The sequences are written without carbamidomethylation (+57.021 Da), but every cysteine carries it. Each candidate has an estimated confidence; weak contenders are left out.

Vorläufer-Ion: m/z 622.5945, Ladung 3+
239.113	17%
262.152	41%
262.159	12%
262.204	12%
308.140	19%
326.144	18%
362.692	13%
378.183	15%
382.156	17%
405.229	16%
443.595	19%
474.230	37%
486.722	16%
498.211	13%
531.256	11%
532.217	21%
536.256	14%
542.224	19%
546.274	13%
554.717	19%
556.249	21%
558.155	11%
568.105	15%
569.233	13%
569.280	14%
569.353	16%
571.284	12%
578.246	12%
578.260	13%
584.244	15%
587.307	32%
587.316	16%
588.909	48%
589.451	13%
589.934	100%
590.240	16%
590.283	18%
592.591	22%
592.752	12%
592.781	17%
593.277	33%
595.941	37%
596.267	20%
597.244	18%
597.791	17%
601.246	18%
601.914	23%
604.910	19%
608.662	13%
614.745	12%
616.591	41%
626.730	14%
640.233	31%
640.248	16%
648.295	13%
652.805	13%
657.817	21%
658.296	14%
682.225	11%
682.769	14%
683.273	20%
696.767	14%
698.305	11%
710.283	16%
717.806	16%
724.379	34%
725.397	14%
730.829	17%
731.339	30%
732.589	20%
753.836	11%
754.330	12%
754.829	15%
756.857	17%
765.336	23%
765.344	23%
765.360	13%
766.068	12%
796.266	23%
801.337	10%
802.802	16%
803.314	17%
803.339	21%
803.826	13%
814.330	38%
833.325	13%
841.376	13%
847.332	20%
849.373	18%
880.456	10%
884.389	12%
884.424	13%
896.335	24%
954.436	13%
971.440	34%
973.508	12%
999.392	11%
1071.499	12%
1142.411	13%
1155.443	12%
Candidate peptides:
1. THS(ph)FENVSCHLPDSR: 99%
Precursor mass error: +2.8 ppm | Matched intensity: 35% | Cleavages seen: 11 of 14 | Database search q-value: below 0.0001 | Neutral mass: 1864.762 Da | Order not shown by the fragments: F4-E5, P12-D13, S14-R15
Fragment ions:
ion	m/z
b2	239.113
y2	262.152
b3-H3PO4	308.140
y6^2	362.692
y4	474.230
internal-SCHL	498.211
b5-H3PO4	584.244
y5	587.316
y14^3	588.909
precursor-H3PO4^3	589.934
y10^2	592.781
precursor-H2O^3	616.591
b10^2	640.233
y11-H2O^2	648.295
b5	682.225
b11^2	696.767
y6	724.379
y12^2	730.829
b13-H3PO4^2	753.836
y13-H3PO4^2	765.344
b6	796.266
b13^2	802.802
y13^2	814.330
y7	884.389
y8	971.440
b9	1142.411

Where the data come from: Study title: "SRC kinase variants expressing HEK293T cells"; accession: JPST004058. Species of origin: Homo sapiens. Lysate digested with EasyPep Mini kit; phosphopeptides enriched with High-Select TiO2 kit; LC-MS/MS. The sample: strain: HEK293T; material: cell lysate; extract: TiO2 phosphopeptide enrichment. The digesting enzyme was trypsin.